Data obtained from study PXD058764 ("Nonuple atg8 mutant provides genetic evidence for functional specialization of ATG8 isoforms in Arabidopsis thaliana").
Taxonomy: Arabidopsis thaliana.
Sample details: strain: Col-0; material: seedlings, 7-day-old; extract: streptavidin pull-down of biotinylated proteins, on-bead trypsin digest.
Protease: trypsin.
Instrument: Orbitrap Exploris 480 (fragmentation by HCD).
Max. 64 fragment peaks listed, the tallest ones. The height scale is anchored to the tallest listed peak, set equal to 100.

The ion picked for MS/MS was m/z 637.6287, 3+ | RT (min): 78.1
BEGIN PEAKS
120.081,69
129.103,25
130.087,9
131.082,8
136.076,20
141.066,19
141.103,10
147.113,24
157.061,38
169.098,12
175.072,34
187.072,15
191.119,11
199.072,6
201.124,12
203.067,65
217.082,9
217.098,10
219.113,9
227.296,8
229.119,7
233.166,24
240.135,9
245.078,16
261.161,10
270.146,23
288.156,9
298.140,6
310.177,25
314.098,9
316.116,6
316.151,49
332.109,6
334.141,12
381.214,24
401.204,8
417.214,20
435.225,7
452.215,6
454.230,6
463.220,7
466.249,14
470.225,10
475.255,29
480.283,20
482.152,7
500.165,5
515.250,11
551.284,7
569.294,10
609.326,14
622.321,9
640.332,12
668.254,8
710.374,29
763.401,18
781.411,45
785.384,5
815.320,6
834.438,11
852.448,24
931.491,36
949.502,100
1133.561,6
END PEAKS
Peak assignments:
147.113,y1 +K
310.177,y2 +Y
381.214,y3 +A
480.283,y4 +V
609.326,y5 +E
710.374,y6 +T
781.411,y7 +A
852.448,y8 +A
949.502,y9 +P
475.255,y9++
1133.561,y11 +SN(-nh3)
203.067,b2 +SD
316.151,b3 +L
463.220,b4 +F
129.103,y1-H2O
130.087,y1-NH3
763.401,y7-H2O
834.438,y8-H2O
931.491,y9-H2O
466.249,y9-H2O++
515.250,y10-NH3++
298.140,b3-H2O
175.072,a2
288.156,a3
435.225,a4
141.103,internal PA-CO
169.098,internal PA
187.072,internal AD
191.119,internal FA-CO
199.072,internal ES-H2O
201.124,internal DL-CO
217.082,internal ES
219.113,internal FA
229.119,internal DL
233.166,internal LF-CO
240.135,internal PAA
245.078,internal DE
261.161,internal LF
314.098,internal ESN(-nh3)
316.116,internal ADE
332.109,internal DES
334.141,internal FAD
401.204,internal ATEV
470.225,internal PAATE
569.294,internal PAATEV
120.081,imm F
136.076,imm Y
Match: SDLFADESN(-nh3)PAATEVAYK
Posterior probability: 70%
Other candidates: n/a
Neutral mass: 1909.864 Da